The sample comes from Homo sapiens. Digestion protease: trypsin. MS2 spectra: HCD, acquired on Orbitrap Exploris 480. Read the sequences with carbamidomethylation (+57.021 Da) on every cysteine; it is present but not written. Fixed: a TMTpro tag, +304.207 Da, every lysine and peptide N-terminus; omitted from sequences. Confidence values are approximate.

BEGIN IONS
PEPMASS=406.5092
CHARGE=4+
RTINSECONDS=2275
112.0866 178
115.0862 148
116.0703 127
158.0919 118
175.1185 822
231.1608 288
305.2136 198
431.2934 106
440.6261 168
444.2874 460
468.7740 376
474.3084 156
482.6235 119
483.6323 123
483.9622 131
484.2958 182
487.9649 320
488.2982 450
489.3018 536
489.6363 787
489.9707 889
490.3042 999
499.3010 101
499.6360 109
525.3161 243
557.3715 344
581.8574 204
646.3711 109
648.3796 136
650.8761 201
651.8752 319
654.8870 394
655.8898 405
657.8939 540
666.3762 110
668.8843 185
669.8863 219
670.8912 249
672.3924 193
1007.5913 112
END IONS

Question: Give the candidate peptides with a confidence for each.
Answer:
  RLLAEKER (99%)

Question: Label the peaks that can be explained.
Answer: 112.0866 -> immonium R-NH3 | 158.0919 -> y1-NH3 | 175.1185 -> y1 | 231.1608 -> b1^2 | 305.2136 -> whole tag | 440.6261 -> b6^3 | 444.2874 -> b5^2 | 468.7740 -> y5^2 | 525.3161 -> y6^2 | 557.3715 -> b2-NH3 | 581.8574 -> y7^2

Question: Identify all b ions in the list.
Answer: b1, b5 and b6.

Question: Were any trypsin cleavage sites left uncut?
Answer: Missed cleavage count: 2; located after R1 and K6.

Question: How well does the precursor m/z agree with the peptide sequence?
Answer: Error in ppm: -2.9 (calculated m/z 406.5104).

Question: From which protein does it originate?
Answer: Prelamin-A/C (LMNA, P02545), residues 336 to 343.